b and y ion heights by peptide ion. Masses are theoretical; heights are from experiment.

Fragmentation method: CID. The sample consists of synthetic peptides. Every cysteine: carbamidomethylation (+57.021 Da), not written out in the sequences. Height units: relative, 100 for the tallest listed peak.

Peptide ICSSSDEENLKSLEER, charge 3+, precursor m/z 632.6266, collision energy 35
274.122	6	b2
304.162	3	y2
559.296	1	y9++
623.817	4	y10++
681.331	1	y11++
724.847	4	y12++
768.363	12	y13++
811.879	100	y14++
874.499	3	y7
891.894	10	y15++

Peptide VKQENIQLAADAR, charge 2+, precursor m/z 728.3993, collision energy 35
228.171	10	b2
246.156	43	y2
356.229	17	b3
361.183	17	y3
372.704	3	y7++
432.220	33	y4
485.272	20	b4
486.267	3	y9++
503.257	63	y5
512.793	7	b9++
550.788	7	y10++
599.315	10	b5
605.825	37	b11++
614.818	27	y11++
616.341	63	y6
641.344	10	b12++
678.865	50	y12++
712.399	37	b6
744.400	83	y7
840.457	17	b7
857.484	47	y8
953.541	30	b8
971.527	73	y9
1024.579	23	b9
1095.616	17	b10
1100.569	63	y10
1210.643	60	b11
1228.628	100	y11
1281.680	7	b12

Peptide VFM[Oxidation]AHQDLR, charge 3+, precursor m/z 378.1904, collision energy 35
247.144	13	b2
288.203	26	y2
301.641	3	b5++
334.677	4	y5++
370.196	13	y6++
394.180	2	b3
403.230	2	y3
423.184	13	b7++
443.714	88	y7++
517.248	100	y8++
531.289	2	y4
602.276	1	b5

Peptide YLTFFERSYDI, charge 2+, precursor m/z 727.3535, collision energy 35
247.129	11	y2
277.155	11	b2
327.166	3	y5++
378.202	9	b3
410.192	3	y3
479.245	5	b7++
497.224	5	y4
522.761	2	b8++
525.271	3	b4
538.756	5	y8++
589.280	8	y9++
604.293	4	b9++
645.822	2	y10++
653.325	48	y5
661.806	100	b10++
672.339	5	b5
782.368	22	y6
801.382	4	b6
929.436	40	y7
957.483	16	b7
1044.515	13	b8
1076.505	25	y8
1177.552	54	y9
1207.578	39	b9
1322.605	10	b10

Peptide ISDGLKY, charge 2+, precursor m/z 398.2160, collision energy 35
182.081	37	y1
201.123	44	b2
298.158	8	y5++
307.679	3	b6++
310.176	9	y2
316.150	7	b3
341.674	3	y6++
373.172	3	b4
423.260	3	y3
480.282	21	y4
486.256	14	b5
595.309	100	y5
614.351	24	b6
682.341	67	y6

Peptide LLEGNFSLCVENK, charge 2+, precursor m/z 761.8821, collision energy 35
227.175	8	b2
261.156	13	y2
356.218	8	b3
390.198	26	y3
413.239	2	b4
489.267	23	y4
498.745	5	y8++
527.282	10	b5
555.766	2	y9++
584.277	3	y10++
648.798	50	y11++
649.297	100	y5
674.351	19	b6
705.340	30	y12++
849.413	66	y7
874.467	8	b8
996.482	41	y8
1034.498	9	b9
1110.525	17	y9
1133.566	27	b10
1167.546	43	y10
1262.609	16	b11
1296.589	40	y11
1376.651	9	b12

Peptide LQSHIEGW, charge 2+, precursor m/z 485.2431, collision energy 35
205.097	70	y1
242.150	19	b2
262.119	43	y2
329.182	3	b3
354.687	5	b6++
383.198	30	b7++
391.161	10	y3
428.701	13	y7++
466.241	13	b4
504.245	6	y4
579.325	22	b5
641.304	3	y5
708.367	62	b6
728.336	56	y6
765.389	100	b7
856.395	8	y7